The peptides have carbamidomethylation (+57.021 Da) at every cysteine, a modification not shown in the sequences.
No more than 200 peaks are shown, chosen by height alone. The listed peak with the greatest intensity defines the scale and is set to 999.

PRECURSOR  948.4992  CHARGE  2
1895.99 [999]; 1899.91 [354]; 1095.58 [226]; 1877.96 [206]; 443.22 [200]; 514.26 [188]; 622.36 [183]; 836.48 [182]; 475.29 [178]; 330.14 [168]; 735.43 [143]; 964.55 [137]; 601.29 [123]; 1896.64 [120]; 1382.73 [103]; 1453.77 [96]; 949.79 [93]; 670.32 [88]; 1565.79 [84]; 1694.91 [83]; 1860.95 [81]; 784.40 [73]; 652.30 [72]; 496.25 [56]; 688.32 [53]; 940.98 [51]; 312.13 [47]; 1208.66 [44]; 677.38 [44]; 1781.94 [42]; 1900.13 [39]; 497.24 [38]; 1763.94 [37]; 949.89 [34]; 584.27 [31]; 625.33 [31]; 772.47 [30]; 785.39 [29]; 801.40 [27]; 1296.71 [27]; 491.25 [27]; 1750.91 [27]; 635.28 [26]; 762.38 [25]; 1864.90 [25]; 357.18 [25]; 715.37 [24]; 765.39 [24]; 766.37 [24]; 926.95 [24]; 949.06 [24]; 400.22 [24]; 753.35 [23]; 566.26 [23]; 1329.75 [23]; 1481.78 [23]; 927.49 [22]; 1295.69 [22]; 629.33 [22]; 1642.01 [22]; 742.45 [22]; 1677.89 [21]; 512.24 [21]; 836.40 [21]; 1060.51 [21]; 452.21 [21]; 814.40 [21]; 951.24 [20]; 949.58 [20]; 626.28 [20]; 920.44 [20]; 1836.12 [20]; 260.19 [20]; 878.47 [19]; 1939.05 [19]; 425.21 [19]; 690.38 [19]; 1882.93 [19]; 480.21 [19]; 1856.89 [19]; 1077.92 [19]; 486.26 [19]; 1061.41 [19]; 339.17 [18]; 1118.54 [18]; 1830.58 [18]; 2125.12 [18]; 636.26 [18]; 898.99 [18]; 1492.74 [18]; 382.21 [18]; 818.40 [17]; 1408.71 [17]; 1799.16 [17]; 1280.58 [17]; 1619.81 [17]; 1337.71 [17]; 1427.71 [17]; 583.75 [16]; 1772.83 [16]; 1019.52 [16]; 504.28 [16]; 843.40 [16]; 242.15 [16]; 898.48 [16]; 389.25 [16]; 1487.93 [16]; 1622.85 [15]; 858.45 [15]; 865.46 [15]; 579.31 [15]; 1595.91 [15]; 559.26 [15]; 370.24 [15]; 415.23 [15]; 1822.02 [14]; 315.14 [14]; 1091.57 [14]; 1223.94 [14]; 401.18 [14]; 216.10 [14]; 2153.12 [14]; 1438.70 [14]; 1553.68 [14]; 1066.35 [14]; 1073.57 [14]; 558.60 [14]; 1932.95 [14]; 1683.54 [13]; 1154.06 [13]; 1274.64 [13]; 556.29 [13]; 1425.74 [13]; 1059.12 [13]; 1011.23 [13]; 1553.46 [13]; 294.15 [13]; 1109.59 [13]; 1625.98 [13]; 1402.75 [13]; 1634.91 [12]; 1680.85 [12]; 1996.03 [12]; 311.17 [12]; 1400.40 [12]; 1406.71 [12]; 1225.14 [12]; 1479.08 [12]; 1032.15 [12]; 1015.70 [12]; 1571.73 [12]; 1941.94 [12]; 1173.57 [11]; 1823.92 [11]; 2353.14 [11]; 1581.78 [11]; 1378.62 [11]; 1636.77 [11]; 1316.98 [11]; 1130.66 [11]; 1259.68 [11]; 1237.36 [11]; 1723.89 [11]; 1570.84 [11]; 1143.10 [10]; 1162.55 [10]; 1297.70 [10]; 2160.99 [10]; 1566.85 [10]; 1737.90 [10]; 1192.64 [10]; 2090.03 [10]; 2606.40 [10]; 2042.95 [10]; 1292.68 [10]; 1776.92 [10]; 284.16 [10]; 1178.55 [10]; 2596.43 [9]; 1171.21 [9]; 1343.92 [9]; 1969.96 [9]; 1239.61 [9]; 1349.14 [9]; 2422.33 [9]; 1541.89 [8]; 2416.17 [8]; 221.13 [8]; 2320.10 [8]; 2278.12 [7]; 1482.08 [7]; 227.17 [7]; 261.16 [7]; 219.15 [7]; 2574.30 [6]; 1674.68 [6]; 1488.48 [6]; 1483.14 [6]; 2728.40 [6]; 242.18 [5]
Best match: NSQLASSIMQTLFSQLK
ID confidence: very strong, 99%
Formula: C82H138N22O27S
Precursor mass error: +0.8 ppm
Cleavages seen: 14 of 16
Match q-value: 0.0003
Protein match: Fanconi anemia group I protein homolog (Fanci, Q8K368)
Location: 615-631
Residues whose order the peaks leave open: S14-Q15, L16-K17
Fragment matches: 1895.99 parent; 1095.58 y9; 443.22 b4; 514.26 b5; 622.36 y5; 836.48 y7; 475.29 y4; 330.14 b3; 735.43 y6; 964.55 y8; 601.29 b6; 1382.73 y12; 1453.77 y13; 670.32 b7-H2O; 1694.91 y15; 496.25 b5-H2O; 688.32 b7; 312.13 b3-H2O; 1208.66 y10; 1781.94 y16; 497.24 b5-NH3; 1763.94 y16-H2O; 584.27 b6-NH3; 801.40 b8; 400.22 internal SQLA; 1295.69 y11; 1677.89 y15-NH3; 1060.51 b10; 260.19 y2; 425.21 b4-H2O; 486.26 a5; 242.15 internal QL; 370.24 y3-H2O; 415.23 a4; 216.10 internal SQ; 1274.64 b12; 1566.85 y14; 242.18 y2-H2O

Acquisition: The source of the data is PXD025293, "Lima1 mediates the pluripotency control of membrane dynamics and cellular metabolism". Sample species: Mus musculus. The sample: treatment: proximity-dependent biotinylation of Lima1 interactors; extract: anti-biotin antibody enrichment of biotinylated peptides. Digestion was done with trypsin. Spectra from timsTOF Pro. Multiply charged fragments may be listed at their singly charged m/z, since the data were charge-deconvoluted.